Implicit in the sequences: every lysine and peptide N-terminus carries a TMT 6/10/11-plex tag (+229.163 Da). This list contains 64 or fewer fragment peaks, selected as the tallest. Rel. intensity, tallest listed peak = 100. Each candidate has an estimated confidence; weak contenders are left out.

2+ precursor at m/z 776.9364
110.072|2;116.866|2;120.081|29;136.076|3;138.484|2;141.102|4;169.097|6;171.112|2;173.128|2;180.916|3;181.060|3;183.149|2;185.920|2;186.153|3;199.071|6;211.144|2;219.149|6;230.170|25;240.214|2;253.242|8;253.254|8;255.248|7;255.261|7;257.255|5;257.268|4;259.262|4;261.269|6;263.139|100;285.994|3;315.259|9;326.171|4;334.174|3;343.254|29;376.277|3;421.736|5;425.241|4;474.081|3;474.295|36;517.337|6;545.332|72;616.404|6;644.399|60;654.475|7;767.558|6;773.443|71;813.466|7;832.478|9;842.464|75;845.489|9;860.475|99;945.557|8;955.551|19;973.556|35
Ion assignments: 263.139 = y2 +PF; 334.174 = y3 +A; 343.254 = b1 +L; 474.295 = b2 +M; 545.332 = b3 +A; 644.399 = b4 +V; 773.443 = b5 +E; 860.475 = b6 +S; 973.556 = b7 +L; 842.464 = b6-H2O; 955.551 = b7-H2O; 315.259 = a1; 517.337 = a3; 616.404 = a4; 832.478 = a6; 141.102 = internal-AP-CO; 169.097 = internal-AP; 171.112 = internal-AV; 120.081 = immonium F; 230.170 = intact tag
What it could be:
- LMAVESLVFAPF: 99%
Monoisotopic mass: 1551.8574 Da; Backbone bonds with an ion: 9 of 11; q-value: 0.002; Source protein: H(+)-exporting diphosphatase (KIW84_041225, A0A9D4X9E0); Organism: Pisum sativum; Cleavage: one end was not made by the enzyme; Residues the ladder does not order: V8-F9, P11-F12

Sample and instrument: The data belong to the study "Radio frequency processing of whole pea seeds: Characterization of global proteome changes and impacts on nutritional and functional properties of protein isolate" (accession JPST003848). Derived from Lathyrus oleraceus subsp. oleraceus. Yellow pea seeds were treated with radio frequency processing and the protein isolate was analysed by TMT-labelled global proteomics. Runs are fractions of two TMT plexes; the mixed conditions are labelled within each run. Sample conditions: material: seed protein isolate. Digested with trypsin. Instrument used: Q Exactive.